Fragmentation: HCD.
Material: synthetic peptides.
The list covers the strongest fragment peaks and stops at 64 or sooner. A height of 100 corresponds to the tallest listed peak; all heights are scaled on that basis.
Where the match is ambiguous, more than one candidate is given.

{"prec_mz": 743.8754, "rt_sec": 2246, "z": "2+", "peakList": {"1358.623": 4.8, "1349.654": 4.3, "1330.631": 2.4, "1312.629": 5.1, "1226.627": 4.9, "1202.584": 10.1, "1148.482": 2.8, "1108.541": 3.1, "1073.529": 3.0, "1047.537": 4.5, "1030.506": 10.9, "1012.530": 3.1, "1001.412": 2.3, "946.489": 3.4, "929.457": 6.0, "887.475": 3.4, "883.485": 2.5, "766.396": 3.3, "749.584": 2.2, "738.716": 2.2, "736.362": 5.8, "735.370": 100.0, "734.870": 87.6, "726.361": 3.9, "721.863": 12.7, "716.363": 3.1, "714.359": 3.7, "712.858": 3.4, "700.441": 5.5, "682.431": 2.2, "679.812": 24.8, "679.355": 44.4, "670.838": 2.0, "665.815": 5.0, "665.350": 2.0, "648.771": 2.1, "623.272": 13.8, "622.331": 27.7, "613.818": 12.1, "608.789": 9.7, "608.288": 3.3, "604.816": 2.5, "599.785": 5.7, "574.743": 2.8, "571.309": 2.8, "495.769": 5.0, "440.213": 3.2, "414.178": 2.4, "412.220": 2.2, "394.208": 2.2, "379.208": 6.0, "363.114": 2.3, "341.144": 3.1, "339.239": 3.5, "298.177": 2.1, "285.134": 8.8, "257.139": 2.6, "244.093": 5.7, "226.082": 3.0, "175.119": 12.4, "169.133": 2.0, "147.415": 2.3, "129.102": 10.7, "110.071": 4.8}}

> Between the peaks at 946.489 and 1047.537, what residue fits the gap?
For a gap of 101.048, the match is threonine (T), with residue mass 101.048.

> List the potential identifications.
ENPVTYTFRGFR (confident)

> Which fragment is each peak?
175.12	y1
226.08	b2-H2O
244.09	b2
298.18	internal PVT
341.14	b3
379.21	y3
412.22	a4
440.21	b4
613.82	y10-NH3^2+
622.33	y10^2+
665.35	y5-NH3
670.84	y11-NH3^2+
679.36	y11^2+
734.87	parent-H2O^2+
735.37	parent-H2O^2+ 13C
766.40	y6-NH3
929.46	y7-NH3
946.49	y7
1030.51	y8-NH3
1047.54	y8
1108.54	b9
1226.63	y10-NH3
1312.63	b11

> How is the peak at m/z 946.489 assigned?
Identity of m/z 946.489: y7 - the last 7 residues (YTFRGFR), charge 1+.